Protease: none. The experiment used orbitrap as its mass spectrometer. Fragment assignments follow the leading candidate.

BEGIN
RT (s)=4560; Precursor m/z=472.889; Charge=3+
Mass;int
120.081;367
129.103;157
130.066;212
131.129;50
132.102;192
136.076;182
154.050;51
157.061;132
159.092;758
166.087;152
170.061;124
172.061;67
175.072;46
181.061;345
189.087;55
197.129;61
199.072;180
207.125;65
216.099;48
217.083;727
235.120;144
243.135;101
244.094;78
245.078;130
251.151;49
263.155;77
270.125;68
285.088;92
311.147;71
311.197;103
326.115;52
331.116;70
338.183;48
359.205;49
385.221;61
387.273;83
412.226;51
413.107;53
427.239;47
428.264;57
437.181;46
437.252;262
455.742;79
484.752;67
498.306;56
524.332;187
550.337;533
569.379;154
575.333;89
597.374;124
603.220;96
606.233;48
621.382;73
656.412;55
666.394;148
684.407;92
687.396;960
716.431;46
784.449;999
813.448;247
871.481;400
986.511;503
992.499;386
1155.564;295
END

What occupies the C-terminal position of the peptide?
The residue is tyrosine (Y).

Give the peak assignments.
- y6, 784.45
- y5, 687.40
- immonium W, 159.09
- a2, 217.08
- y4, 550.34
- y8, 986.51
- y7, 871.48
- y9-NH3, 1155.56
- y3, 437.25
- immonium Y, 136.08
- internal PH, 235.12
- b2, 245.08
- y8-H2O(2+), 484.75
- internal PH-CO, 207.13
- internal HI, 251.15
- y2, 338.18
- y7-H2O(2+), 427.24
- internal DSPH, 437.18

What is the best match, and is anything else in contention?
DEWDSPHIVRY [near certain]

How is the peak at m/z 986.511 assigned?
mz=986.511; ion=y8; description=the last 8 residues (DSPHIVRY), charge 1+

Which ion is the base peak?
m/z 784.449 is due to y6, that is, the last 6 residues (PHIVRY), charge 1+.

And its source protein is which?
Prolyl 4-hydroxylase subunit alpha-2 (P4HA2, O15460), residues 331 to 341.

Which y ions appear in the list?
y2, y3, y4, y5, y6, y7 and y8.